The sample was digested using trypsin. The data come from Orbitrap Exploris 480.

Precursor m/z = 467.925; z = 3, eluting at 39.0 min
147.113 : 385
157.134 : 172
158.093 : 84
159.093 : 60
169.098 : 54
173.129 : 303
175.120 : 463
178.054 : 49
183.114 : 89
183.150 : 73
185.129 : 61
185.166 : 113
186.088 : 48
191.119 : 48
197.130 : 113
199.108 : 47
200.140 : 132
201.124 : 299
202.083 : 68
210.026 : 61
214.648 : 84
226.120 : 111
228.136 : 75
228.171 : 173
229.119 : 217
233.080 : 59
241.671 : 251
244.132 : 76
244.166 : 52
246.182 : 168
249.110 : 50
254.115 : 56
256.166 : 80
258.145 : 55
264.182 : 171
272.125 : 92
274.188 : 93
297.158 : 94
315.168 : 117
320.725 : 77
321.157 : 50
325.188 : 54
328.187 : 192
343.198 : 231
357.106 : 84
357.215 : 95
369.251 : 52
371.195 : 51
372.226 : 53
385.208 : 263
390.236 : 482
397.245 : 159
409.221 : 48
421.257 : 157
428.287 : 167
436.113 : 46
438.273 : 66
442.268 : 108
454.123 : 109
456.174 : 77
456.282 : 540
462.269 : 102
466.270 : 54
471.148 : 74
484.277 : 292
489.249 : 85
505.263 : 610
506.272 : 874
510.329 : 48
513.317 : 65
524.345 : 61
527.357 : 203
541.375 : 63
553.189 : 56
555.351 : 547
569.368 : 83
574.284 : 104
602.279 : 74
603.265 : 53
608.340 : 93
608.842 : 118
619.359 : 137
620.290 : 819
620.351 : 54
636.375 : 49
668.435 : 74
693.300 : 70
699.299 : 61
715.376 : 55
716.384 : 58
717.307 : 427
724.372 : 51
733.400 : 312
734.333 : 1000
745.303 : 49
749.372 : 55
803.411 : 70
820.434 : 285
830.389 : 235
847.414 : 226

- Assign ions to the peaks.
  147.113 y(1), 246.182 y(2), 390.236 y(4), 505.263 y(5), 620.290 y(6), 734.333 y(7), 847.414 y(8), 228.171 b(2), 343.198 b(3), 456.282 b(4), 555.351 b(5), 668.435 b(6), 372.226 y(4)-H2O, 244.132 y(5)-H2O(2+), 602.279 y(6)-H2O, 603.265 y(6)-NH3, 717.307 y(7)-NH3, 830.389 y(8)-NH3, 325.188 b(3)-H2O, 438.273 b(4)-H2O, 428.287 a(4), 527.357 a(5), 200.140 internal-LN-CO, 201.124 internal-DI-CO, 228.136 internal-LN, 229.119 internal-DI, 328.187 internal-DIV, 357.215 internal-KDI

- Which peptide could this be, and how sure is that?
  {"VKDIVLNDDGSVK": 0.99}

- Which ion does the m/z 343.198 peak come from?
  The signal at m/z 343.198 is annotated b(3): the first 3 residues (VKD), charge 1+.

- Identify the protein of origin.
  Phytoene dehydrogenase (PDS, Q6J213), residues 310 to 322.